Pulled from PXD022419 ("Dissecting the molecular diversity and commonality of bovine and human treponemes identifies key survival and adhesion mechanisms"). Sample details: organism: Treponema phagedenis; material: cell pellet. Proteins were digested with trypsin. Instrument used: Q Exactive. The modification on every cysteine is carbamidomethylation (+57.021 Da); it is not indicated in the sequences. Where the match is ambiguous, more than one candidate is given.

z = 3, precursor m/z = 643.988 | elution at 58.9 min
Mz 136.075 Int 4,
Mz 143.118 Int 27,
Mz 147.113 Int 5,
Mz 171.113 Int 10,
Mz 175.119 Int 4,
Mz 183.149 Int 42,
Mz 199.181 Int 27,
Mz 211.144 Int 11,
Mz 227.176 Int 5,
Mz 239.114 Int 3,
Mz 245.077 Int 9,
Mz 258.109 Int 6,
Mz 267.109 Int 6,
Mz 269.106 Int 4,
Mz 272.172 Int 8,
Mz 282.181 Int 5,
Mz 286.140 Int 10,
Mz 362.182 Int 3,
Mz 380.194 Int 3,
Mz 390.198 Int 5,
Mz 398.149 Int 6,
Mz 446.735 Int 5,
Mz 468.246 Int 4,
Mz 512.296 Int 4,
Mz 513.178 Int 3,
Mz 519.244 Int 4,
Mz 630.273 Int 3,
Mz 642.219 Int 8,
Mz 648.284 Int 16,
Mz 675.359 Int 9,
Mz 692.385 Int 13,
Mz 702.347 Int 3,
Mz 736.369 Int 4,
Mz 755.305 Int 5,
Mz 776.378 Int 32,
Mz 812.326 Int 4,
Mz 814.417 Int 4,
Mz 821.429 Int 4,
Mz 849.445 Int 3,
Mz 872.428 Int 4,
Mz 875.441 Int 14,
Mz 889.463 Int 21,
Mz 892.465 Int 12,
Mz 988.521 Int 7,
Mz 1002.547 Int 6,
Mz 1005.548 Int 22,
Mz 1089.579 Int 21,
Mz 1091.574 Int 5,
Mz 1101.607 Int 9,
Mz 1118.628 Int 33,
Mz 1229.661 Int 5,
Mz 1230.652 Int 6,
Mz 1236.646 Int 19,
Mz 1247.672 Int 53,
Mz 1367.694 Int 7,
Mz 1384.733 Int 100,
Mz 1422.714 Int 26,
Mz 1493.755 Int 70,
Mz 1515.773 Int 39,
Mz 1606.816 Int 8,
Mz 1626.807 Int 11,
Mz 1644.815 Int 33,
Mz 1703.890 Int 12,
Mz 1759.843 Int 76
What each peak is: 175.119: y1+ +R, 272.172: y2+ +P, 692.385: y5+ +YTR, 821.429: y6+ +E, 892.465: y7+ +A, 446.735: y7++, 1005.548: y8+ +I, 1118.628: y9+ +I, 1247.672: y10+ +E, 1384.733: y11+ +H, 1515.773: y12+ +M, 1644.815: y13+ +E, 1759.843: y14+ +D, 171.113: b2+ +GL, 286.140: b3+ +D, 812.326: b7+, 512.296: y4-NH3+, 675.359: y5-NH3+, 875.441: y7-NH3+, 988.521: y8-NH3+, 1101.607: y9-NH3+, 1229.661: y10-H2O+, 1230.652: y10-NH3+, 1626.807: y13-H2O+, 143.118: a2+, 239.114: internal HE-CO, 245.077: internal DE, 267.109: internal HE, 269.106: internal MH, 362.182: internal HEI-H2O, 380.194: internal HEI, 398.149: internal EMH, 513.178: internal DEMH, 136.075: Y immonium
ID: GLDEMHEIIAEYTRPR
Confidence: 0.99
Could also be: none close
Molecular formula: C83H132N24O27S; Calculated monoisotopic mass: 1928.9414 Da; Intensity explained: 59%; Bonds covered: 12 of 15; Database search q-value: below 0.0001; From protein: Adenosine deaminase (FUT82_15755, A0A0B7GX90); Location: 45-60; Neutral mass: 1928.942 Da; Residues the ladder does not order: G1-L2, Y12-R14
Further peaks fit a co-eluting peptide: IIPIAGEFSLIKEENEK/3 at m/z 644.02, with 147.113: y1+, 227.176: b2+, 390.198: y3+, 519.244: y4+, 648.284: y5+, 776.378: y6+, 889.463: y7+, 1002.547: y8+, 1089.579: y9+, 1236.646: y10+, 1422.714: y12+, 1493.755: y13+, 1703.890: y15+